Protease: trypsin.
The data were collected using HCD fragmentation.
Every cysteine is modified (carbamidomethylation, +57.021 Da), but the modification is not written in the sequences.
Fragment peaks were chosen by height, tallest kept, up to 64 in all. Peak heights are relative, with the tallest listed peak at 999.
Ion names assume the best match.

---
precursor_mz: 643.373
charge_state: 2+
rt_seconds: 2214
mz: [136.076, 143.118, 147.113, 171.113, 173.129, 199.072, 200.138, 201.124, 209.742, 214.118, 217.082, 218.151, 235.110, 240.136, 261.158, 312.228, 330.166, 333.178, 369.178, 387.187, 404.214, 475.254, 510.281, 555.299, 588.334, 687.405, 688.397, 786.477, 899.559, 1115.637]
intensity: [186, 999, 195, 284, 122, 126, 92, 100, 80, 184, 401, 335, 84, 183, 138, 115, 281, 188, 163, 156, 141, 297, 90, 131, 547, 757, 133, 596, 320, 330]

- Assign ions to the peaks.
  147.113 [y1]; 218.151 [y2]; 333.178 [y3]; 404.214 [y4]; 475.254 [y5]; 588.334 [y6]; 687.405 [y7]; 786.477 [y8]; 899.559 [y9]; 1115.637 [y11]; 171.113 [b2]; 387.187 [b4]; 200.138 [y2-H2O]; 201.124 [y2-NH3]; 240.136 [b3-H2O]; 369.178 [b4-H2O]; 143.118 [a2]; 199.072 [internal-SE-H2O]; 217.082 [internal-SE]; 312.228 [internal-LVV]; 330.166 [internal-ISE]

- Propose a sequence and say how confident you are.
  GISELVVLAADAK
Confidence: 99%
Runners-up: none found